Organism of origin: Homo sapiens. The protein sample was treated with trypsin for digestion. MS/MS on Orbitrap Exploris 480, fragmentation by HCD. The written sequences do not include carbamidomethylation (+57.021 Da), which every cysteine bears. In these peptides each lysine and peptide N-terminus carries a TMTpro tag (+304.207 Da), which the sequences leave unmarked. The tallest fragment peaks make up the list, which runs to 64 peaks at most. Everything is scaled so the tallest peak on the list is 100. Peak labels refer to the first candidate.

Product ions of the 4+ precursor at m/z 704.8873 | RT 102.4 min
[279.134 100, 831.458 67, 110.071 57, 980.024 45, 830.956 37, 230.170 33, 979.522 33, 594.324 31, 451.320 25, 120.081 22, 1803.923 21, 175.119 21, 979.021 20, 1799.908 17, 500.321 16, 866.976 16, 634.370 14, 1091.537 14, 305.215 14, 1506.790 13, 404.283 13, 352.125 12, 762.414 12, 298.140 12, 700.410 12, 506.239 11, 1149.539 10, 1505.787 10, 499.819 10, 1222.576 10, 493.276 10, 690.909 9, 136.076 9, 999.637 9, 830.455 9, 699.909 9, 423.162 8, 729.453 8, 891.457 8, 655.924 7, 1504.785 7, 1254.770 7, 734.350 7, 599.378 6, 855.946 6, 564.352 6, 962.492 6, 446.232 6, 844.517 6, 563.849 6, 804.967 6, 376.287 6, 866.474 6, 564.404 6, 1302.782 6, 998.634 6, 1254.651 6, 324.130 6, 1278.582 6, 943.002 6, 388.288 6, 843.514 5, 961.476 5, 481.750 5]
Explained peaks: 110.071 imm. H, 120.081 imm. F, 298.140 int(PAE), 305.215 intact tag, 451.320 y1, 493.276 b2, 594.324 b3, 599.378 y5++, 655.924 y6++, 729.453 y7++, 762.414 b5, 891.457 b6, 962.492 b7, 1091.537 b8, 1222.576 b9
Top hit: GMTPAEAEMHFLENAKK
Assignment confidence: very high
Also possible: none in contention
Modifications: only the fixed ones; Chemical formula: C106[13C]21H205N25[15N]6O35S2; Monoisotopic mass: 2815.5182 Da; Precursor error: +0.7 ppm; Cleavages seen: 11 of 16; Protein's organism: Homo sapiens; Order not fixed by the main ion series: G1-M2, P4-A5, E13-K16
Another precursor seems to contribute: VKEGMNIVEAMER, charge 3, m/z 705.39; its peaks: 175.119 y1, 506.239 y4, 734.350 y6, 961.476 y8, 1149.539 y10, 1278.582 y11